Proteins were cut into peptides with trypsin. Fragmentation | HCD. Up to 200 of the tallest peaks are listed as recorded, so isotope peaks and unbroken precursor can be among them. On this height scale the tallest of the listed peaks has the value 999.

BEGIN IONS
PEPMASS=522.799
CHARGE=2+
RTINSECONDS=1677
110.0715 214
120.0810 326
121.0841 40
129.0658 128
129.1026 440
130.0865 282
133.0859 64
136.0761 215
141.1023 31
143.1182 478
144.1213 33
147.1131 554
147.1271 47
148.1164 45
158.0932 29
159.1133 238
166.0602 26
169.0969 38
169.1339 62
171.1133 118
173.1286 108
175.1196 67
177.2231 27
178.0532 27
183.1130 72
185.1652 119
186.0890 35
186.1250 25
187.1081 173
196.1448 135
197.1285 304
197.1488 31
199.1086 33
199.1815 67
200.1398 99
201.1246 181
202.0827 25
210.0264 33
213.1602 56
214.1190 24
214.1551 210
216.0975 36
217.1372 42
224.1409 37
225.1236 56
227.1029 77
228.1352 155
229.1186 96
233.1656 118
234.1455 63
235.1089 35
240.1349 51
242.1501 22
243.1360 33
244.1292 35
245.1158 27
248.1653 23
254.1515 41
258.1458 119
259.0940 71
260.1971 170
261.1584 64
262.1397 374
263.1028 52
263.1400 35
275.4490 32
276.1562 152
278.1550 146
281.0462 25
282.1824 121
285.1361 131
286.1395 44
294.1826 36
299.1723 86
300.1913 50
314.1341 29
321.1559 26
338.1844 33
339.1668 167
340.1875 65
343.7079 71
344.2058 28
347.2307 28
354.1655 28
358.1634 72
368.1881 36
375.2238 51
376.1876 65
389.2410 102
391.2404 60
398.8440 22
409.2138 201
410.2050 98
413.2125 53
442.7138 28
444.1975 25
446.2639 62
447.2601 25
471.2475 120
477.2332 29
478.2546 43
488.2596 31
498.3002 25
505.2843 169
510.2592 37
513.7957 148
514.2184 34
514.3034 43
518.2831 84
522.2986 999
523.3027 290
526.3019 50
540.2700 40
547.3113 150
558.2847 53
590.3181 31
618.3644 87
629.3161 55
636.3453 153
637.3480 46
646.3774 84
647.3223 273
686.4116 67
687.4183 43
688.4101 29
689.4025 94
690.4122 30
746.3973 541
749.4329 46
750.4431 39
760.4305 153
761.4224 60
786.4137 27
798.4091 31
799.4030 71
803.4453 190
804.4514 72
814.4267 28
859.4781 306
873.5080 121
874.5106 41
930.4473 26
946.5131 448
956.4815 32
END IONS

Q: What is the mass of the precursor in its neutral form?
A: 1043.583 Da, the result of (m/z minus 1.00728) times 2.

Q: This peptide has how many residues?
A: A total of 9 residues.

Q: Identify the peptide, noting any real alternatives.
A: QINAINIMK
Certainty: high, 99%

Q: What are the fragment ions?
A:
m/z 129.10: y_1-H2O+
m/z 130.09: y_1-NH3+
m/z 147.11: y_1+
m/z 148.12: y_1+ M+1
m/z 214.16: a_2+
m/z 224.14: b_2-H2O+
m/z 225.12: b_2-NH3+
m/z 242.15: b_2+
m/z 278.16: y_2+
m/z 299.17: INA internal
m/z 338.18: b_3-H2O+
m/z 339.17: b_3-NH3+
m/z 391.24: y_3+
m/z 410.21: b_4-NH3+
m/z 413.21: NAIN internal
m/z 488.26: y_4-NH3+
m/z 505.28: y_4+
m/z 513.80: parent-H2O++
m/z 618.36: y_5+
m/z 636.35: b_6-H2O+
m/z 637.35: b_6-H2O+ M+1
m/z 689.40: y_6+
m/z 690.41: y_6+ M+1
m/z 749.43: b_7-H2O+
m/z 750.44: b_7-H2O+ M+1
m/z 786.41: y_7-NH3+
m/z 803.45: y_7+
m/z 804.45: y_7+ M+1
Further peaks fit a co-eluting peptide: VSIVEEIEK, 2+, precursor 523.29. Ions: b_2+ 187.11, y_2+ 276.16, b_3+ 300.19, y_3+ 389.24, y_4+ 518.28, y_5+ 647.32, y_6+ 746.40, y_7+ 859.48, y_8+ 946.51